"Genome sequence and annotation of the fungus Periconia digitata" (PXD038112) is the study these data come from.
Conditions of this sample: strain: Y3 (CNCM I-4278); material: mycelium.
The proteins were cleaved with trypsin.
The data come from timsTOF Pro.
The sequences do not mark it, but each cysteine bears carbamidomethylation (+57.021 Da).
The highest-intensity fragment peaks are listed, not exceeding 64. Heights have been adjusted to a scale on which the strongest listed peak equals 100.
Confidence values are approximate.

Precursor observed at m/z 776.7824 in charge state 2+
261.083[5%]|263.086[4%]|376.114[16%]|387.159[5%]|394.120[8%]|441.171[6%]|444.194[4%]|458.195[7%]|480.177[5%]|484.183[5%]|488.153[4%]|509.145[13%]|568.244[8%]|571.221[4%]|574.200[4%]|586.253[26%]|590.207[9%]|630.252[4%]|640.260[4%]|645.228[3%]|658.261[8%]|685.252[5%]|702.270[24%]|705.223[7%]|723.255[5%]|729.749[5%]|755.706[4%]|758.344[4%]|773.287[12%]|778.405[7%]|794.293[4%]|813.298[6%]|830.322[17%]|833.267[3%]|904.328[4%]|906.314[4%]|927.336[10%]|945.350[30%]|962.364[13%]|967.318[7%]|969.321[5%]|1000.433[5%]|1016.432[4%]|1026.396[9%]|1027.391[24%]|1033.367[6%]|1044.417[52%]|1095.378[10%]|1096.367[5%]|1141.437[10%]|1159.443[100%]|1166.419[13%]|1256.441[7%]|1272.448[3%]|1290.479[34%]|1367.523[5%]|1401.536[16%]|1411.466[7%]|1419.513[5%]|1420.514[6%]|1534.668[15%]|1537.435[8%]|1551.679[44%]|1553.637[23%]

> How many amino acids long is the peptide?
It has 15 residues.

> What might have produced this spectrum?
SNGQAGADEDVDMED (very high)

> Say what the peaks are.
m/z 263.086: y2
m/z 376.114: y3-H2O
m/z 387.159: b4
m/z 394.120: y3
m/z 441.171: b5-NH3
m/z 458.195: b5
m/z 509.145: y4
m/z 568.244: b7-H2O
m/z 586.253: b7
m/z 590.207: y5-H2O
m/z 705.223: y6-H2O
m/z 723.255: y6
m/z 813.298: b9-NH3
m/z 830.322: b9
m/z 927.336: b10-H2O
m/z 945.350: b10
m/z 967.318: y8
m/z 1026.396: b11-H2O
m/z 1027.391: b11-NH3
m/z 1044.417: b11
m/z 1095.378: y10
m/z 1141.437: b12-H2O
m/z 1159.443: b12
m/z 1166.419: y11
m/z 1290.479: b13
m/z 1401.536: b14-H2O
m/z 1419.513: b14
m/z 1420.514: b14 M+1

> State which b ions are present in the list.
b4, b5, b7, b9, b10, b11, b12, b13 and b14.

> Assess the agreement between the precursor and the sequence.
The computed m/z is 776.7888; the error is therefore -8.3 ppm.